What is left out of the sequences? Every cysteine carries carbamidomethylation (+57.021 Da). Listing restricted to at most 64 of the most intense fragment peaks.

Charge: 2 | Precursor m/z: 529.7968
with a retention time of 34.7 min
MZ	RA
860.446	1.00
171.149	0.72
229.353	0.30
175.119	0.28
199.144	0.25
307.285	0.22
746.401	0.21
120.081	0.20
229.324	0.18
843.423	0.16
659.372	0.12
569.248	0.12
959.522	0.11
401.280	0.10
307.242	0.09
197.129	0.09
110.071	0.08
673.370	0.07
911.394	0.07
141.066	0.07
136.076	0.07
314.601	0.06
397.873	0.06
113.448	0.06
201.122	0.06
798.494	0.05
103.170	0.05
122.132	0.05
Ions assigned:
175.119 → y1
401.280 → y3
659.372 → y5
746.401 → y6
860.446 → y7
959.522 → y8
199.144 → b2
843.423 → y7-NH3
171.149 → a2
Potential peptides:
- VVNSEELLR (99%)
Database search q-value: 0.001 | Neutral mass: 1057.579 Da

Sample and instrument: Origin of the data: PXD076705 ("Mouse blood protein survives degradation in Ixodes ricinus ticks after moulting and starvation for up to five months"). Sample from Ixodes ricinus. Conditions of this sample: material: whole tick protein extract (pooled ticks). Cleavage enzyme: trypsin. Instrument: Q Exactive HF, HCD.